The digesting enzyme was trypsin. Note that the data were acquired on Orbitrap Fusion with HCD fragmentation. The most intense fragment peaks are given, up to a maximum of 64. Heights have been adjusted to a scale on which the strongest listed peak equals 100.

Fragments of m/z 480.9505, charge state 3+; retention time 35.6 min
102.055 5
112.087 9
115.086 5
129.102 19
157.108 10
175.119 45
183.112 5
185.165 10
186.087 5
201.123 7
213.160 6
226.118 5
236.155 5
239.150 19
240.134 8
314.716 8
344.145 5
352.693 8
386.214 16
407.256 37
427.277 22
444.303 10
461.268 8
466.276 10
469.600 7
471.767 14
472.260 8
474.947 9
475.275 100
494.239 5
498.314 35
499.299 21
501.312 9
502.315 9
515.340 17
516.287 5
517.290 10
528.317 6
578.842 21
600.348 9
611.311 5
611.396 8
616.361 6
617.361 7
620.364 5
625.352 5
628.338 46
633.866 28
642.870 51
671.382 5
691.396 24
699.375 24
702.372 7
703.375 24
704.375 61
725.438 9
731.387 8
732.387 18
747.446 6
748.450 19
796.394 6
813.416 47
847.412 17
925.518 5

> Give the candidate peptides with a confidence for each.
* RQTIEANLALRR [99%]

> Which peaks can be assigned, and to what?
175.119 → y1 +R
444.303 → y3 +LR
515.340 → y4 +A
314.716 → y5++ +L
407.256 → y7++ +AN
528.317 → y9++ +IE
578.842 → y10++ +T
642.870 → y11++ +Q
386.214 → b3 +RQT
499.299 → b4 +I
628.338 → b5 +E
699.375 → b6 +A
813.416 → b7 +N
633.866 → b11++
157.108 → y1-H2O
427.277 → y3-NH3
498.314 → y4-NH3
611.396 → y5-NH3
725.438 → y6-NH3
925.518 → y8-NH3
611.311 → b5-NH3
796.394 → b7-NH3
625.352 → b11-NH3++
600.348 → a5
671.382 → a6
474.947 → precursor-H2O+++
475.275 → precursor-NH3+++
186.087 → int AN
102.055 → E immonium
112.087 → R-NH3 immonium

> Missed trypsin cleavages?
2 (after R1 and R11).

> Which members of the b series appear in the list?
b3, b4, b5, b6, b7 and b11.